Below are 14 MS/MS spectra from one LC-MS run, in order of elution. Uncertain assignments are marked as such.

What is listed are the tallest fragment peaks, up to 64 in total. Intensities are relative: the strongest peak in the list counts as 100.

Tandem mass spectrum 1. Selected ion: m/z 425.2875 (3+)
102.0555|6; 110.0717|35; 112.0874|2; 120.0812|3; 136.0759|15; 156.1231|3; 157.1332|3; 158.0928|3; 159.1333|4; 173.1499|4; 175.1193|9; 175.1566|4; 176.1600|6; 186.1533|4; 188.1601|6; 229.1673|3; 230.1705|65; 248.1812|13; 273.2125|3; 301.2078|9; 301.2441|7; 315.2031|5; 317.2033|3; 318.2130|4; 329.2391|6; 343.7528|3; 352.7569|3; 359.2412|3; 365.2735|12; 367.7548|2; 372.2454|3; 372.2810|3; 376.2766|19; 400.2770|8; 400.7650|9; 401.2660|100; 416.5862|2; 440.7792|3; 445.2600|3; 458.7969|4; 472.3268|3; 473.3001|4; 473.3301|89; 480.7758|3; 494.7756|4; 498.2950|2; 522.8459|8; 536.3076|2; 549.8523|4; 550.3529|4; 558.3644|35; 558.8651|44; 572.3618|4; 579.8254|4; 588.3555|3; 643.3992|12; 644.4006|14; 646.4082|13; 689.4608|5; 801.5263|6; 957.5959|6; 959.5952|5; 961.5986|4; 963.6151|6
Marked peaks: no assignments
Likeliest peptide: unassigned

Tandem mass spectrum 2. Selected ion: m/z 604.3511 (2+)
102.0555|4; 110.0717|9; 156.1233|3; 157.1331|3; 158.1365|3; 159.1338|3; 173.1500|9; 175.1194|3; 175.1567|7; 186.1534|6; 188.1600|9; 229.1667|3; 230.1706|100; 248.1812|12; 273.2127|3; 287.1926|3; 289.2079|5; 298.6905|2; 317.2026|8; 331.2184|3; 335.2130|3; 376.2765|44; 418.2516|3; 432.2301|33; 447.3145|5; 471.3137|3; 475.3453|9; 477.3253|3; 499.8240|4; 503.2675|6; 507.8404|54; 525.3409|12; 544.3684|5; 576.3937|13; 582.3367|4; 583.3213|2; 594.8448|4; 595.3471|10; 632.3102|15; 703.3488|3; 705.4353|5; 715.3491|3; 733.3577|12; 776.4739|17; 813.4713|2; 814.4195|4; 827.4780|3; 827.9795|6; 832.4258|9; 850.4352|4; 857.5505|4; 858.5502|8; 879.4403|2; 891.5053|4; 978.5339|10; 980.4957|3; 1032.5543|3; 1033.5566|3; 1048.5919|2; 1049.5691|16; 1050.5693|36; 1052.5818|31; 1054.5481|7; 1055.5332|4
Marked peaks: 376.2765 y1; 475.3453 y2; 576.3937 y3; 705.4353 y4; 776.4739 y5; 891.5053 y6; 317.2026 b1; 432.2301 b2; 503.2675 b3; 632.3102 b4; 733.3577 b5; 832.4258 b6; 715.3491 b5-H2O; 814.4195 b6-H2O; 289.2079 a1; 595.3471 precursor-H2O²⁺; 102.0555 Imm-E; 230.1706 tag ion
Likeliest peptide: (+229.16)-SDAETVK(+229.16) (firm, 99%)
Molecular formula: C46[13C]8H92N10[15N]2O18 | Backbone bonds with an ion: 6 of 6

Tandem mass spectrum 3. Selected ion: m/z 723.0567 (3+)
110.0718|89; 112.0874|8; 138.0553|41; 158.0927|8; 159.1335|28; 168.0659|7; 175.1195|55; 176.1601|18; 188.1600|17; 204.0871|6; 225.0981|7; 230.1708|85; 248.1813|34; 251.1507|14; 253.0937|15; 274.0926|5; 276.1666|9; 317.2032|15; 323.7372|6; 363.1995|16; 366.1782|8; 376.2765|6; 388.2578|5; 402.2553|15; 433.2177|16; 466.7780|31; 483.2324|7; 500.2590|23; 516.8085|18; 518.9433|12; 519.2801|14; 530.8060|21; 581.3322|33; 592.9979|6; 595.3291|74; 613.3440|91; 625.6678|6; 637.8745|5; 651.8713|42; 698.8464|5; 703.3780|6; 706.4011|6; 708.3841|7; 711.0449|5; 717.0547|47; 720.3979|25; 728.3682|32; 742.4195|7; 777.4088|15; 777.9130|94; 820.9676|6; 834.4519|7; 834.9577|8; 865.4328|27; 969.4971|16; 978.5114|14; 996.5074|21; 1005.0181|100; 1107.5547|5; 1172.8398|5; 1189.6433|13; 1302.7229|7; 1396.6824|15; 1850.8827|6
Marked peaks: 175.1195 y1; 276.1666 y2; 363.1995 y3; 500.2590 y4; 613.3440 y5; 728.3682 y6; 865.4328 y7; 433.2177 y7²⁺; 978.5114 y8; 1107.5547 y9; 317.2032 b1; 402.2553 b3²⁺; 466.7780 b4²⁺; 530.8060 b5²⁺; 1189.6433 b6; 595.3291 b6²⁺; 1302.7229 b7; 651.8713 b7²⁺; 720.3979 b8²⁺; 777.9130 b9²⁺; 834.4519 b10²⁺; 158.0927 y1-NH3; 483.2324 y4-NH3; 717.0547 precursor-H2O³⁺; 225.0981 internal HS; 251.1507 internal LH; 253.0937 internal HD; 366.1782 internal LHD; 110.0718 Imm-H; 112.0874 Imm-R-NH3; 230.1708 tag ion; 834.9577 b10²⁺ iso1
Likeliest peptide: (+229.16)-SK(+229.16)EEQELHDIHSTR (firm, 99%)
Molecular formula: C86[13C]8H153N25[15N]2O31 | Backbone bonds with an ion: 12 of 13

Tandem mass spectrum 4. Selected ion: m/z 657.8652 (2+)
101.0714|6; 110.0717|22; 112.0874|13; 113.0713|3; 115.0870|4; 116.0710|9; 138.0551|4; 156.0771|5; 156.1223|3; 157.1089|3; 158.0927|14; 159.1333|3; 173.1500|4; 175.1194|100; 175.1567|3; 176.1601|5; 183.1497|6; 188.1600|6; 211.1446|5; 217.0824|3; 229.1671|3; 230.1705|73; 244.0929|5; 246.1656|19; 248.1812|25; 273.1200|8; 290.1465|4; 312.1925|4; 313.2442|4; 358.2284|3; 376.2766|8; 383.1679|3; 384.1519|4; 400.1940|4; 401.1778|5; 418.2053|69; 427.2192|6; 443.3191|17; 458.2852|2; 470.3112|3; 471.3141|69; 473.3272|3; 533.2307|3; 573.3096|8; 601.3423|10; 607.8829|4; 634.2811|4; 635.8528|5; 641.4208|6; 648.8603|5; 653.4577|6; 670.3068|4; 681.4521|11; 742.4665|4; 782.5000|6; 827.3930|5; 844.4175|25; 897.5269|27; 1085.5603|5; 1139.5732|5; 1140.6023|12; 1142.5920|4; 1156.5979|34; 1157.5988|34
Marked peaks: 175.1194 y1; 290.1465 y2; 418.2053 y3; 533.2307 y4; 634.2811 y5; 844.4175 y7; 601.3423 y8²⁺; 471.3141 b2; 681.4521 b4; 782.5000 b5; 897.5269 b6; 1140.6023 b8; 157.1089 y1-H2O; 158.0927 y1-NH3; 273.1200 y2-NH3; 400.1940 y3-H2O; 401.1778 y3-NH3; 827.3930 y7-NH3; 443.3191 a2; 653.4577 a4; 648.8603 precursor-H2O²⁺; 183.1497 internal PL-CO; 211.1446 internal PL; 217.0824 internal TD; 244.0929 internal DQ; 312.1925 internal PLT; 427.2192 internal PLTD; 670.3068 internal PLTDQD; 101.0714 Imm-Q; 112.0874 Imm-R-NH3; 230.1705 tag ion
Likeliest peptide: (+42.01)-AK(+229.16)PLTDQDR (firm, 99%)
Molecular formula: C53[13C]4H96N15[15N]O19 | Backbone bonds with an ion: 7 of 8

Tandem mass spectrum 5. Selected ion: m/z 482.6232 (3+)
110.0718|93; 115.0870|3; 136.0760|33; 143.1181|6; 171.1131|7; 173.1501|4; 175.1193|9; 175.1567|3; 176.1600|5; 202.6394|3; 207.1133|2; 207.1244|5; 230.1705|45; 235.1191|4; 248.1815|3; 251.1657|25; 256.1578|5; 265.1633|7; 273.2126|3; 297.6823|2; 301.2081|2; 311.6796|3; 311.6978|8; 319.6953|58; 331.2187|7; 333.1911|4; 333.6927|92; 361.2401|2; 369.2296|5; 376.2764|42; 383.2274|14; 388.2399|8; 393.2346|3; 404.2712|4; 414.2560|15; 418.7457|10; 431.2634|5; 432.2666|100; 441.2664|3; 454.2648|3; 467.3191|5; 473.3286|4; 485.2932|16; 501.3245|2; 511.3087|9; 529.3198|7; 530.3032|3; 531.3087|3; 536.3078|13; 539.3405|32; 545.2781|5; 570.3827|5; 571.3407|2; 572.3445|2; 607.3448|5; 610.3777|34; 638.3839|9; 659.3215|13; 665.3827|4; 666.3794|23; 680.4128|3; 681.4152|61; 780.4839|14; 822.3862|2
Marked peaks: 376.2764 y1; 539.3405 y2; 610.3777 y3; 681.4152 y4; 780.4839 y5; 331.2187 b1; 432.2666 b2; 529.3198 b3; 666.3794 b4; 333.6927 b4²⁺; 383.2274 b5²⁺; 418.7457 b6²⁺; 454.2648 b7²⁺; 414.2560 b2-H2O; 511.3087 b3-H2O; 404.2712 a2; 501.3245 a3; 638.3839 a4; 143.1181 internal VA-CO; 171.1131 internal VA; 207.1244 internal PH-CO; 235.1191 internal PH; 110.0718 Imm-H; 136.0760 Imm-Y; 230.1705 tag ion
Likeliest peptide: (+229.16)-TTPHVAAYK(+229.16) (firm, 99%)
Molecular formula: C61[13C]8H110N14[15N]2O17 | Backbone bonds with an ion: 8 of 8

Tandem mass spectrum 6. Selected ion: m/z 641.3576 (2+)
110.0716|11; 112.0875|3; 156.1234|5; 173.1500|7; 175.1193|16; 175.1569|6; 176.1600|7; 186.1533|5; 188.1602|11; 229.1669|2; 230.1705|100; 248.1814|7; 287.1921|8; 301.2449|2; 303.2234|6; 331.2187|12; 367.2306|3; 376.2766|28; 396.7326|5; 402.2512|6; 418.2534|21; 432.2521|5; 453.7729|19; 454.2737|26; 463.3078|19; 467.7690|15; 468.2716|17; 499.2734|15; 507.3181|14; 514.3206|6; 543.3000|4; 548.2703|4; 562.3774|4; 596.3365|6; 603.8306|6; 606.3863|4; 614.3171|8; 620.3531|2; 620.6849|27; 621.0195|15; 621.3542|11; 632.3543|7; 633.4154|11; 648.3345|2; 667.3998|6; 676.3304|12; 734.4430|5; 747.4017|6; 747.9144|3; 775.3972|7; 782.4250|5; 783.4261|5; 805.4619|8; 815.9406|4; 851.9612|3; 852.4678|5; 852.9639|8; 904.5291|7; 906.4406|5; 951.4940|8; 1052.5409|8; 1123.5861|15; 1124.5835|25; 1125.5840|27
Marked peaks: 376.2766 y1; 507.3181 y2; 606.3863 y3; 734.4430 y4; 951.4940 y6; 331.2187 b1; 548.2703 b3; 676.3304 b4; 775.3972 b5; 906.4406 b6; 303.2234 a1; 648.3345 a4; 747.4017 a5; 632.3543 precursor-H2O²⁺; 230.1705 tag ion
Likeliest peptide: (+229.16)-TGC(+57.02)QVMK(+229.16) (firm, 98%)
Molecular formula: C48[13C]8H98N12[15N]2O15S2 | Backbone bonds with an ion: 5 of 6

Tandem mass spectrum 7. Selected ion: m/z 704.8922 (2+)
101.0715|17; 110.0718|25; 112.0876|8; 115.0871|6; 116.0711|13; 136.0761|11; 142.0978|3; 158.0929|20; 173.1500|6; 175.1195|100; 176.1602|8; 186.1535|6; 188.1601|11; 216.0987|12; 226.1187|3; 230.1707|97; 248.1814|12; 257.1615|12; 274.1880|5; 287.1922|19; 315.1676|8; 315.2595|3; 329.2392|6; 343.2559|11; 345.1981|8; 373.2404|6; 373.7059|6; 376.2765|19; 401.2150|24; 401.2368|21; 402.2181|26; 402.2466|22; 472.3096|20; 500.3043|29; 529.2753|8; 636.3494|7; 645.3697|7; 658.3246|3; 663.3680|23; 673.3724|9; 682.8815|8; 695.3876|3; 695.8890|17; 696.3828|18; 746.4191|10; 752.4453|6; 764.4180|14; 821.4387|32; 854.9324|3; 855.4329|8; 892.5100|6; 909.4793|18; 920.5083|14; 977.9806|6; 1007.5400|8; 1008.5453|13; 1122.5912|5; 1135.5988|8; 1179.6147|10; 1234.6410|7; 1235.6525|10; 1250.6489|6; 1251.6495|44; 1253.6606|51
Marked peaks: 175.1195 y1; 274.1880 y2; 402.2466 y3; 645.3697 y6; 746.4191 y7; 909.4793 y8; 1008.5453 y9; 1122.5912 y10; 287.1922 b1; 401.2368 b2; 500.3043 b3; 663.3680 b4; 764.4180 b5; 821.4387 b6; 920.5083 b7; 1007.5400 b8; 1135.5988 b9; 158.0929 y1-NH3; 257.1615 y2-NH3; 373.2404 a2; 472.3096 a3; 892.5100 a7; 695.8890 precursor-H2O²⁺; 696.3828 precursor-NH3²⁺; 216.0987 internal SQ; 315.1676 internal VSQ; 101.0715 Imm-Q; 112.0876 Imm-R-NH3; 136.0761 Imm-Y; 230.1707 tag ion
Likeliest peptide: (+229.16)-GNVYTGVSQVR (firm, 99%)
Molecular formula: C58[13C]4H102N17[15N]O19 | Backbone bonds with an ion: 10 of 10

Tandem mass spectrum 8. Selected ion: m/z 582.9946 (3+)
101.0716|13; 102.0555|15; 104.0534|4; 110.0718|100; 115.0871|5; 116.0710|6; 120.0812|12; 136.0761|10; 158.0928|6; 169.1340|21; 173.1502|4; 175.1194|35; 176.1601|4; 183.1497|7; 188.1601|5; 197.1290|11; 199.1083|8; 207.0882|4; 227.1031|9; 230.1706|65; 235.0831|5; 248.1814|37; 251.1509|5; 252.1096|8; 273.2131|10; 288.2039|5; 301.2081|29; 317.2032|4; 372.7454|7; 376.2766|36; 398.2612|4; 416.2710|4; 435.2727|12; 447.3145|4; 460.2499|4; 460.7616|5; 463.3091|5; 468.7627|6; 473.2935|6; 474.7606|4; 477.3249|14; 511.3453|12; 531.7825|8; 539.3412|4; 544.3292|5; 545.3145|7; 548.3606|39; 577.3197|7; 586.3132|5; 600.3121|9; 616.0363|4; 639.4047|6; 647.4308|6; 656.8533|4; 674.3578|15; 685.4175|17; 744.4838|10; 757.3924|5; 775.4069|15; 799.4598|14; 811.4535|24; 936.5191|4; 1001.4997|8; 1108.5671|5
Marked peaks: 175.1194 y1; 288.2039 y2; 435.2727 y3; 548.3606 y4; 685.4175 y5; 799.4598 y6; 936.5191 y7; 468.7627 y7²⁺; 1108.5671 y9; 301.2081 b1; 398.2612 b2; 511.3453 b3; 639.4047 b4; 811.4535 b6; 474.7606 b7²⁺; 531.7825 b8²⁺; 600.3121 b9²⁺; 656.8533 b10²⁺; 158.0928 y1-NH3; 460.2499 y7-NH3²⁺; 273.2131 a1; 577.3197 precursor-NH3³⁺; 251.1509 internal HL; 252.1096 internal HN; 101.0716 Imm-Q; 110.0718 Imm-H; 120.0812 Imm-F; 230.1706 tag ion
Likeliest peptide: (+229.16)-APLQGDHNHLFIR (firm, 99%)
Molecular formula: C76[13C]4H124N23[15N]O20 | Backbone bonds with an ion: 11 of 12

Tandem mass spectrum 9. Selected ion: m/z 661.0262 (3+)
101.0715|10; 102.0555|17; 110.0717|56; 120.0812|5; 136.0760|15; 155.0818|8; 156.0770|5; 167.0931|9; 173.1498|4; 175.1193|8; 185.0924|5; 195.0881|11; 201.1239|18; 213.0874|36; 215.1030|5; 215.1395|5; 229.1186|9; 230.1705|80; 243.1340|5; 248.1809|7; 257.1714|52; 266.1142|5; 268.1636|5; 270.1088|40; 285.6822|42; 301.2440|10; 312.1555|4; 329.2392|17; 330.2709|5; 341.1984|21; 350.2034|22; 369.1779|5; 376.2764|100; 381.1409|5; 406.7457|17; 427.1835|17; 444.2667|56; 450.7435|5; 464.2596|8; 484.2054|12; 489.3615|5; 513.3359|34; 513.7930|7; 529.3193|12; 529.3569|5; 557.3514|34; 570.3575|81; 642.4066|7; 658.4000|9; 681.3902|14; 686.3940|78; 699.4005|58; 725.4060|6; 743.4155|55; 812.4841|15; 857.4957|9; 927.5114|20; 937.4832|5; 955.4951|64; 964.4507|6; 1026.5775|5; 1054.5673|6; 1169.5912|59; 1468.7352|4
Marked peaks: 376.2764 y1; 513.3359 y2; 257.1714 y2²⁺; 570.3575 y3; 285.6822 y3²⁺; 699.4005 y4; 350.2034 y4²⁺; 812.4841 y5; 406.7457 y5²⁺; 927.5114 y6; 464.2596 y6²⁺; 1026.5775 y7; 513.7930 y7²⁺; 329.2392 b1; 444.2667 b2; 557.3514 b3; 686.3940 b4; 743.4155 b5; 955.4951 b7; 1054.5673 b8; 1169.5912 b9; 1468.7352 b12; 681.3902 y4-H2O; 341.1984 y4-H2O²⁺; 725.4060 b5-H2O; 937.4832 b7-H2O; 301.2440 a1; 529.3569 a3; 658.4000 a4; 155.0818 internal GP; 167.0931 internal GH-CO; 185.0924 internal PD-CO; 195.0881 internal GH; 201.1239 internal DI-CO; 213.0874 internal PD; 215.1030 internal DV; 215.1395 internal IE-CO; 229.1186 internal DI; 243.1340 internal IE; 270.1088 internal GPD; 312.1555 internal PDV; 369.1779 internal GPDV; 427.1835 internal PDVD; 102.0555 Imm-E; 110.0717 Imm-H; 230.1705 tag ion
Likeliest peptide: (+229.16)-VDIEGPDVDIEGHK(+229.16) (firm, 99%)
Molecular formula: C81[13C]8H143N19[15N]2O29 | Backbone bonds with an ion: 12 of 13

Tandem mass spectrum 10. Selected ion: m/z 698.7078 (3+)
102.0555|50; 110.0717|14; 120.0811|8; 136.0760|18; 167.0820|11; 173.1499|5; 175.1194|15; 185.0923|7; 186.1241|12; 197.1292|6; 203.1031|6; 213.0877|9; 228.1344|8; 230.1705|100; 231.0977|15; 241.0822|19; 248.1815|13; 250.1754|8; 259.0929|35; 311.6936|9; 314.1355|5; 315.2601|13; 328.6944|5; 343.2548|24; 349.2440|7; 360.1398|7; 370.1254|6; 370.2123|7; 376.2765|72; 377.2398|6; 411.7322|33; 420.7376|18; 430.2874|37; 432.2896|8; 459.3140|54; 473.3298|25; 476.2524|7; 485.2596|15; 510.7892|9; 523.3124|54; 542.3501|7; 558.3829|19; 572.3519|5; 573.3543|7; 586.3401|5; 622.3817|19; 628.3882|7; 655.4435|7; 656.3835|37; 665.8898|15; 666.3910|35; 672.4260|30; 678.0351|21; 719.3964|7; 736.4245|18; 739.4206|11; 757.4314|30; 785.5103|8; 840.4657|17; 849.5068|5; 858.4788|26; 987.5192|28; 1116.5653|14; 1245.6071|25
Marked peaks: 376.2765 y1; 523.3124 y2; 622.3817 y3; 311.6936 y3²⁺; 736.4245 y4; 849.5068 y5; 343.2548 b1; 430.2874 b2; 656.3835 b4; 757.4314 b5; 858.4788 b6; 987.5192 b7; 1116.5653 b8; 1245.6071 b9; 459.3140 y2-CH4SO; 558.3829 y3-CH4SO; 672.4260 y4-CH4SO; 719.3964 y4-NH3; 785.5103 y5-CH4SO; 739.4206 b5-H2O; 840.4657 b6-H2O; 315.2601 a1; 628.3882 a4; 314.1355 internal SPE; 360.1398 internal TEE; 102.0555 Imm-E; 230.1705 tag ion
Likeliest peptide: (+229.16)-ISPETTEEELNVM(+15.99)K(+229.16) (firm, 99%)
Molecular formula: C84[13C]8H154N18[15N]2O32S | Backbone bonds with an ion: 12 of 13

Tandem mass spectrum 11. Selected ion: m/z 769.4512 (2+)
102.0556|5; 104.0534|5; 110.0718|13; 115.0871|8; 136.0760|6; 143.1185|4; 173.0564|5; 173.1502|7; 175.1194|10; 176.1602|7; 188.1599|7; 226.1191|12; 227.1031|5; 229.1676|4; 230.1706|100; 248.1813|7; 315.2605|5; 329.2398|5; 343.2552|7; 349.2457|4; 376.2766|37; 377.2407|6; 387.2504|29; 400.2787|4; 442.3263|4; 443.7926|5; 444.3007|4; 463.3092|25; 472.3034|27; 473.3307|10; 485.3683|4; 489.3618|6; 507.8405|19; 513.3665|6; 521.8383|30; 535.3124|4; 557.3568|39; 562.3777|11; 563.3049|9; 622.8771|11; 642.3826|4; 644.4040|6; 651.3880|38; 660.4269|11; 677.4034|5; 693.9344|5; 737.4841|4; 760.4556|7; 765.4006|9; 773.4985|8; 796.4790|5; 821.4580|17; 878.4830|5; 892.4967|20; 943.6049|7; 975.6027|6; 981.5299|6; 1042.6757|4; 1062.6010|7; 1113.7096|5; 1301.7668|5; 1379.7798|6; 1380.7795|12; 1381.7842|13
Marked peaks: 376.2766 y1; 489.3618 y2; 660.4269 y4; 975.6027 y7; 377.2407 b1; 563.3049 b3; 765.4006 b5; 878.4830 b6; 349.2457 a1; 535.3124 a3; 760.4556 precursor-H2O²⁺; 102.0556 Imm-E; 230.1706 tag ion
Likeliest peptide: (+229.16)-FGETTIGNLK(+229.16) (firm, 99%)
Molecular formula: C64[13C]8H118N14[15N]2O20 | Backbone bonds with an ion: 6 of 9
Likely co-fragmented peptide: (+229.16)-K(+229.16)ADIGVAMGIAGSDVSK(+229.16), charge 3, m/z 769.45; its peaks: 463.3092 y2; 562.3777 y3; 677.4034 y4; 773.4985 b3; 821.4580 y6; 892.4967 y7; 943.6049 b5; 1042.6757 b6; 1062.6010 y9; 1113.7096 b7; 1301.7668 b9

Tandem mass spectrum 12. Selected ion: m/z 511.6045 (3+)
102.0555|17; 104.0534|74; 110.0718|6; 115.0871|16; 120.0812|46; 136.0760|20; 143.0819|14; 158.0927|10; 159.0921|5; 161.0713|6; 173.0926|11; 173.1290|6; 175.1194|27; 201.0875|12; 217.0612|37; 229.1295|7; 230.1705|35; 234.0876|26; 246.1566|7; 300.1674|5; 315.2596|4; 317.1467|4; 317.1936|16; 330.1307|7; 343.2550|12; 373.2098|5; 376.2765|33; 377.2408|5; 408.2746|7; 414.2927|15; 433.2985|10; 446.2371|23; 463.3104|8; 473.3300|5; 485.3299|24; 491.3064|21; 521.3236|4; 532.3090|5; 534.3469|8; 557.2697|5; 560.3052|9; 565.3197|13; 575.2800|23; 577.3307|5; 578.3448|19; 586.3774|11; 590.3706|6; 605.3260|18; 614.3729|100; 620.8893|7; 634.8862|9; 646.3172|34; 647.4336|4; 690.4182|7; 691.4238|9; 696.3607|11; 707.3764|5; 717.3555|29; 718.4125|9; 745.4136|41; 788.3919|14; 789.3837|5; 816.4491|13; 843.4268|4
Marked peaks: 175.1194 y1; 246.1566 y2; 317.1936 y3; 446.2371 y4; 575.2800 y5; 646.3172 y6; 717.3555 y7; 788.3919 y8; 343.2550 b1; 414.2927 b2; 485.3299 b3; 614.3729 b4; 745.4136 b5; 816.4491 b6; 158.0927 y1-NH3; 229.1295 y2-NH3; 300.1674 y3-NH3; 557.2697 y5-H2O; 315.2596 a1; 586.3774 a4; 115.0871 internal AA-CO; 143.0819 internal AA; 173.0926 internal AE-CO; 201.0875 internal AE; 330.1307 internal AEE; 102.0555 Imm-E; 104.0534 Imm-M; 230.1705 tag ion
Likeliest peptide: (+229.16)-LAAEMAAAEEAAR (firm, 99%)
Molecular formula: C61[13C]4H110N17[15N]O22S | Backbone bonds with an ion: 12 of 12

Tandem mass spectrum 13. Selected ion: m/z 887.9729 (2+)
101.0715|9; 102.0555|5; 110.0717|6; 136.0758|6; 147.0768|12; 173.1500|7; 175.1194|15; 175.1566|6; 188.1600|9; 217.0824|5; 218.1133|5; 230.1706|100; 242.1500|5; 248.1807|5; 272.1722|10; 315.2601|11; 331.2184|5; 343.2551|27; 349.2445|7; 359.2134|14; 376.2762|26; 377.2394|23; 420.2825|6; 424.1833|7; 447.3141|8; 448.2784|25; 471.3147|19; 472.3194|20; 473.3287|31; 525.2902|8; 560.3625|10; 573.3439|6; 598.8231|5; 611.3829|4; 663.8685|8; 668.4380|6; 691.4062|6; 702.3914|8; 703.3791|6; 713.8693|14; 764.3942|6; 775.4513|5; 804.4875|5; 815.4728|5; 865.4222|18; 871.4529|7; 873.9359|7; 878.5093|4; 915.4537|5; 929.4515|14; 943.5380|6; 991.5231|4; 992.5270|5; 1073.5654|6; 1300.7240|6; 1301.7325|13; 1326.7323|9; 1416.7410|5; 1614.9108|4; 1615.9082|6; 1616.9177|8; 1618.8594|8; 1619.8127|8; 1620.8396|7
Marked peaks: 175.1194 y1; 703.3791 y6; 1073.5654 y9; 1416.7410 y12; 359.2134 b1; 573.3439 b3; 702.3914 b4; 815.4728 b5; 943.5380 b6; 331.2184 a1; 101.0715 Imm-Q; 102.0555 Imm-E; 230.1706 tag ion
Likeliest peptide: (+229.16)-ELTELQETLNAER (good, 85%)
Molecular formula: C72[13C]4H128N19[15N]O28 | Backbone bonds with an ion: 7 of 12

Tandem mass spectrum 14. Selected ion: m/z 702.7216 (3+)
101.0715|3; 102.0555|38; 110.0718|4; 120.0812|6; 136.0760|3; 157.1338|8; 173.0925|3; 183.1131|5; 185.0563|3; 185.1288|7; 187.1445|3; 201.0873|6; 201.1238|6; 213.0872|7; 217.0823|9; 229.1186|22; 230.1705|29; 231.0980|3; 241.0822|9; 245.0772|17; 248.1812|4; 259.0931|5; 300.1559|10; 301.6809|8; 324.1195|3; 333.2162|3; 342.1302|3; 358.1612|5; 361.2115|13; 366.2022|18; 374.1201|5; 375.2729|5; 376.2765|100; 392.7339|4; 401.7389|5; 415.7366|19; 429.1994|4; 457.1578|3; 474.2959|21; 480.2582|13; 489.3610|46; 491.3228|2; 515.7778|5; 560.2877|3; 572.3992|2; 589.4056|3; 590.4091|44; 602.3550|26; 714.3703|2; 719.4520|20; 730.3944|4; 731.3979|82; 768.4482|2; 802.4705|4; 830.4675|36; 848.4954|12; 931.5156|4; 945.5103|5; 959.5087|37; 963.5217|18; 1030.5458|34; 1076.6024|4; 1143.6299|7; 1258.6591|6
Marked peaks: 376.2765 y1; 489.3610 y2; 590.4091 y3; 719.4520 y4; 848.4954 y5; 963.5217 y6; 1076.6024 y7; 361.2115 b1; 474.2959 b2; 602.3550 b3; 731.3979 b4; 830.4675 b5; 959.5087 b6; 1030.5458 b7; 1143.6299 b8; 1258.6591 b9; 572.3992 y3-H2O; 945.5103 y6-H2O; 714.3703 b4-NH3; 333.2162 a1; 802.4705 a5; 931.5156 a6; 157.1338 internal AL-CO; 173.0925 internal EA-CO; 185.1288 internal AL; 201.0873 internal EA; 201.1238 internal EV-CO; 213.0872 internal ET-H2O; 217.0823 internal DE-CO; 229.1186 internal EV; 231.0980 internal ET; 241.0822 internal EE-H2O; 245.0772 internal DE; 259.0931 internal EE; 300.1559 internal VEA; 358.1612 internal EVE; 374.1201 internal DEE; 429.1994 internal EVEA; 101.0715 Imm-Q; 102.0555 Imm-E; 230.1705 tag ion
Likeliest peptide: (+229.16)-MIQEVEALDEETLK(+229.16) (firm, 99%)
Molecular formula: C86[13C]8H158N18[15N]2O31S | Backbone bonds with an ion: 13 of 13

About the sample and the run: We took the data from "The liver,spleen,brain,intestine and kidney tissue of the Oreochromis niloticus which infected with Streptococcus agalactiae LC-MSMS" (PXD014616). The origin of the sample is Oreochromis niloticus niloticus. The sample was digested using trypsin. The measurements used Q Exactive as the mass spectrometer and HCD for fragmentation.